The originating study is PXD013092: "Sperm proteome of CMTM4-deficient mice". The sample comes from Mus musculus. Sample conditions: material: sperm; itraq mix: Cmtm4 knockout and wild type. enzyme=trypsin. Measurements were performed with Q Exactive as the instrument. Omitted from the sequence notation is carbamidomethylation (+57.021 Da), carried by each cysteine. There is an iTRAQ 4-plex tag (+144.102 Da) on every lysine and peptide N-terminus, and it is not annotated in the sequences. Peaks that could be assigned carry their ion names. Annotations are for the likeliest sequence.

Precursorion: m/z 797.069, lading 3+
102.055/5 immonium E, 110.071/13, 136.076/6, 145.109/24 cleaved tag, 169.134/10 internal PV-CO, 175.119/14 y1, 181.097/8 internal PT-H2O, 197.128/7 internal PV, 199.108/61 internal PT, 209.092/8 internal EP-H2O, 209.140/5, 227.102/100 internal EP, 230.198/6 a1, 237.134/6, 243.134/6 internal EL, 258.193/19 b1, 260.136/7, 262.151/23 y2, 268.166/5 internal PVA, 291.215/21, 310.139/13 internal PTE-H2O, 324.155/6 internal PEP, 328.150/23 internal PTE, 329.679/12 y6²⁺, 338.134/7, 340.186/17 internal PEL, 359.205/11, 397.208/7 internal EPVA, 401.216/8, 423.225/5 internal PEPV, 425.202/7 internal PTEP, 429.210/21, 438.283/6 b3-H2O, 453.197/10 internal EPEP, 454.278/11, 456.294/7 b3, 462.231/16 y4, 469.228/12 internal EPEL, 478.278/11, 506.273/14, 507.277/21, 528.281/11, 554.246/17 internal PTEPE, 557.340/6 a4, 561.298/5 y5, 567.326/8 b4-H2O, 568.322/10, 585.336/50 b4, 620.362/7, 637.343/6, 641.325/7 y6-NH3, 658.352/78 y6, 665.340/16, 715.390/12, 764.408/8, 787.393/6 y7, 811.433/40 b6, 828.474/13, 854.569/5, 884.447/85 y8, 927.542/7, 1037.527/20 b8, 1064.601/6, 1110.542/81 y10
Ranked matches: {"LPTEPEPELEPEPEPVAESR": "99%"}
Calculated monoisotopic mass: 2388.1818 Da; Share of listed intensity explained: 76%; Bonds covered: 13 of 19; Protein match: Sperm equatorial segment protein 1 (Spesp1, Q9D5A0); Protein positions: 153-172; Residues the ladder does not order: P2-T3, P5-E6, P7-E8, L9-E10, P11-E12, A17-E18